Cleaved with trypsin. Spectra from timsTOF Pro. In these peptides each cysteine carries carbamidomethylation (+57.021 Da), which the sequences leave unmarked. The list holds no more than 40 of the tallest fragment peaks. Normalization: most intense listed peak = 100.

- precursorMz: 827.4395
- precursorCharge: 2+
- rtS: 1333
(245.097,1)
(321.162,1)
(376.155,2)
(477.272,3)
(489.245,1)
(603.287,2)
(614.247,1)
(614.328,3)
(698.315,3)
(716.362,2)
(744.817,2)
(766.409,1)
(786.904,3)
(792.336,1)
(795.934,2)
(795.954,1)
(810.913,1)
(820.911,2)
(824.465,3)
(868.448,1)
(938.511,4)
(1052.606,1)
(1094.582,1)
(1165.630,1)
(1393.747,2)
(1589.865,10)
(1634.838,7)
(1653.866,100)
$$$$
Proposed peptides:
* M(ox)LDLNINPIHGVSSK 90%
Chemical formula: C71H120N20O23S | Explained intensity: 76% | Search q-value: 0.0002 | Neutral mass: 1652.864 Da
Ions assigned: prec = 1653.866, y9 = 938.511, y6 = 614.328, y5 = 477.272, y8 = 824.465, b6 = 716.362, y13 = 1393.747, b3 = 376.155, b5 = 603.287, b7-CH4SO = 766.409, b4 = 489.245, y11 = 1165.630